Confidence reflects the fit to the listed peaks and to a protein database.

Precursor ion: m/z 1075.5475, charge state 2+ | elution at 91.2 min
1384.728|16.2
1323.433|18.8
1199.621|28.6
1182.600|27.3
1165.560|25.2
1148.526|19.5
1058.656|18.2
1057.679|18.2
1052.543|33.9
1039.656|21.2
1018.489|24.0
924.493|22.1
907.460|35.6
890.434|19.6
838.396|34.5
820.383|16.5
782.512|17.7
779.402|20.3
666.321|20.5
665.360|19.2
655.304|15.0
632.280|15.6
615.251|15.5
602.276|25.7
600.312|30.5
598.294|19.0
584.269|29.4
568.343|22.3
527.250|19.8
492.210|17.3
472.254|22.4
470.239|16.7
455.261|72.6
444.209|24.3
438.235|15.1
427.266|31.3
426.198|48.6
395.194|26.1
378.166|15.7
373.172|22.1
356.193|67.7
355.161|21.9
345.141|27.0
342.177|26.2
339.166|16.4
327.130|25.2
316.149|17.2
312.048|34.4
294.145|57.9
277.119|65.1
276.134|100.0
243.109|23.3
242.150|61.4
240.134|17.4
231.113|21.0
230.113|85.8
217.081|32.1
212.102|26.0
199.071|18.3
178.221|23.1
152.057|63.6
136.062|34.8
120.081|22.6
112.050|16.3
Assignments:
| m/z | ion |
|---|---|
| 294.145 | y2 +QF |
| 395.194 | y3 +T |
| 838.396 | y8 |
| 242.150 | b2 +LQ |
| 356.193 | b3 +N |
| 455.261 | b4 +V |
| 568.343 | b5 +L |
| 924.493 | b8 +NNQ |
| 1052.543 | b9 +Q |
| 1199.621 | b10 +F |
| 276.134 | y2-18 |
| 277.119 | y2-17 |
| 378.166 | y3-17 |
| 492.210 | y4-18 |
| 820.383 | y8-18 |
| 339.166 | b3-17 |
| 438.235 | b4-17 |
| 665.360 | b6-17 |
| 779.402 | b7-17 |
| 907.460 | b8-17 |
| 1182.600 | b10-17 |
| 427.266 | a4 |
| 212.102 | internal-AGT-18 |
| 230.113 | internal-AGT |
| 316.149 | internal-TVD |
| 327.130 | internal-DTQ-18 |
| 342.177 | internal-QNV |
| 345.141 | internal-DTQ |
| 373.172 | internal-GTVD |
| 444.209 | internal-VDTQ |
| 470.239 | internal-LNNQ |
| 120.081 | Imm-F |
Top hit: LQNVLNNQQFLAGTVDTQF
Assignment confidence: secure
Modifications: none | Chemical formula: C95H148N26O31 | Calculated monoisotopic mass: 2149.0804 Da | Error: +0.0 ppm | Matched intensity: 59% | Cleavages seen: 10 of 18 | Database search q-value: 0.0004 | Protein: Pyruvate carboxylase, mitochondrial (PC, P11498) | Position in protein: 462-480 | Organism: Homo sapiens | Neutral mass: 2149.080 Da | Residues whose order the peaks leave open: L1-Q2, N6-Q8, A12-D16, Q18-F19

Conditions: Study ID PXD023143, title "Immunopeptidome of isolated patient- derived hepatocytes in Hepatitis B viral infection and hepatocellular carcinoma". Species sampled: Homo sapiens. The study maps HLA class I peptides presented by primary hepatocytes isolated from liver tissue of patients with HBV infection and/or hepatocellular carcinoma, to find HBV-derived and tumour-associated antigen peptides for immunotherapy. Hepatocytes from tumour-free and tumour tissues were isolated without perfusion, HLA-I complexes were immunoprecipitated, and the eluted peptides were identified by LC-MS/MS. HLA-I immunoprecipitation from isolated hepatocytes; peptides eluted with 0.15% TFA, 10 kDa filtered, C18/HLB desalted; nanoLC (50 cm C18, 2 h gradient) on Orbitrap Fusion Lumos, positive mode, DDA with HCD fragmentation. Experimental condition: extract: HLA-I bound peptides (immunoprecipitation). Take into account that no protease digestion was applied to these peptides. The instrument was Orbitrap Fusion Lumos, and the fragmentation method was HCD.